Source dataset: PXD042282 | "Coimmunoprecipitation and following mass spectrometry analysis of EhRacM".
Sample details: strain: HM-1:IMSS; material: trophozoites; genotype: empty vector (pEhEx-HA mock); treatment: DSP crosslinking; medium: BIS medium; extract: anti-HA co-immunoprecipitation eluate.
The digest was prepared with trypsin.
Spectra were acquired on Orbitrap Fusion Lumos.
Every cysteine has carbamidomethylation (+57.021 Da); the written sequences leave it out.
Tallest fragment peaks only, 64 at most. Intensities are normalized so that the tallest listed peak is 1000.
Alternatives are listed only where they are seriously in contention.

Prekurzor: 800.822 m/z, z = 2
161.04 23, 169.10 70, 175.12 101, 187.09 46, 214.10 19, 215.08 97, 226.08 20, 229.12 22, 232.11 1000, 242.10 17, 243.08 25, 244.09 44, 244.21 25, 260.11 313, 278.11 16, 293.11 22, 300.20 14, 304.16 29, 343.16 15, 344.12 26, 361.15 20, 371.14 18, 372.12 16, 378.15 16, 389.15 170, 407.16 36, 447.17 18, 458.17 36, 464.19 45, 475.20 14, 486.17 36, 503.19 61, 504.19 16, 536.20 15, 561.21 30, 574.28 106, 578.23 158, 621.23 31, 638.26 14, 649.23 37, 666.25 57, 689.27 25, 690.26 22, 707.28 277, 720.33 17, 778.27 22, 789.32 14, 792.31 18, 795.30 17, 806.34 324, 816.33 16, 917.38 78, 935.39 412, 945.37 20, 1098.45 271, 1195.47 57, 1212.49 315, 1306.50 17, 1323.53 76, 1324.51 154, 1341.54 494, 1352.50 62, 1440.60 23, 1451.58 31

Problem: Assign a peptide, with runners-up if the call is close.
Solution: CVENYEVENCER (99%)

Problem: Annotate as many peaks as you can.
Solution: y1 175.12, int EN-H2O 226.08, int VE 229.12, a2 232.11, b2-H2O 242.10, int EN 244.09, b2 260.11, int NY 278.11, int YE 293.11, y2 304.16, int VEN 343.16, a3 361.15, b3-H2O 371.14, b3 389.15, int ENY 407.16, y3-NH3 447.17, y3 464.19, a4 475.20, b4-NH3 486.17, b4 503.19, int ENYE 536.20, y4-NH3 561.21, y4 578.23, a5 638.26, b5-NH3 649.23, b5 666.25, y5-H2O 689.27, y5-NH3 690.26, y5 707.28, b6-NH3 778.27, y6-NH3 789.32, p-NH3^2 792.31, b6 795.30, y6 806.34, y7-H2O 917.38, y7 935.39, y8 1098.45, y9-NH3 1195.47, y9 1212.49, y10-H2O 1323.53, y10-NH3 1324.51, y10 1341.54, y11 1440.60

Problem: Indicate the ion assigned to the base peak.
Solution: The annotation at m/z 232.11 is a2, which stands for the first 2 residues (CV), charge 1+, minus CO.